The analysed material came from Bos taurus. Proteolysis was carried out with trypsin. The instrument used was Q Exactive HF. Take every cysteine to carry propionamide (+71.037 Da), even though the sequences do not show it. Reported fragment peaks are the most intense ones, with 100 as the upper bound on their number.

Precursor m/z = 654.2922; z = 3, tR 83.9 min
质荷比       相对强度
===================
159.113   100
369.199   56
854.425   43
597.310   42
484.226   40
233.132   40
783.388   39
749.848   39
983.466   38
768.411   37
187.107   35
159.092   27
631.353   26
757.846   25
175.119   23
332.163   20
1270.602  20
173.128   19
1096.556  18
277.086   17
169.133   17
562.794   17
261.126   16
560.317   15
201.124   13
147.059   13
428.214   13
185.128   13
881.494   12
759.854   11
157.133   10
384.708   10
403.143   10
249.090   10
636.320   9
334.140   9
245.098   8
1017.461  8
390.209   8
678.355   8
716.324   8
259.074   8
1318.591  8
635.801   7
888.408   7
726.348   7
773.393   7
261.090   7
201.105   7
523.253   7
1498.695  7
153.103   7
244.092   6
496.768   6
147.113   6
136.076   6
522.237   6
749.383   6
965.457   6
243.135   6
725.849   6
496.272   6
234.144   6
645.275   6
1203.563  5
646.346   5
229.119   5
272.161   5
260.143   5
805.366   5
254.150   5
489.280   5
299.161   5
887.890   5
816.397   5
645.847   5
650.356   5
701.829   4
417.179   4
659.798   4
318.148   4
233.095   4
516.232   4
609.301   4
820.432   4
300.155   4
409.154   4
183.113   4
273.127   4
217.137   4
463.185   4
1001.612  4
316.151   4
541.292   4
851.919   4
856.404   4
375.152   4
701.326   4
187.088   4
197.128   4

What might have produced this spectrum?
SVM[+15.9949]EPMCLEAWLDGHR
Reliability: firm

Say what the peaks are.
175.119 y1, 369.199 y3, 484.226 y4, 597.310 y5, 299.161 y5++, 783.388 y6, 854.425 y7, 983.466 y8, 1096.556 y9, 1270.602 y10, 635.801 y10++, 701.326 y11++, 1498.695 y12, 749.848 y12++, 887.890 y14++, 187.107 b2, 334.140 b3, 463.185 b4, 965.457 y8-H2O, 805.366 y13-H2O++, 159.113 a2, 201.124 internal LD-CO, 229.119 internal LD, 243.135 internal LE, 249.090 internal M[+15.9949]E-CO, 259.074 internal M[+15.9949]E-H2O, 277.086 internal M[+15.9949]E, 403.143 internal PMC, 417.179 internal CLE, 516.232 internal PMCL, 645.275 internal PMCLE, 159.092 immonium W, 701.829 y11++ iso1

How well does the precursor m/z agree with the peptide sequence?
The mass error is -4.8 ppm, as the calculated m/z is 654.2953.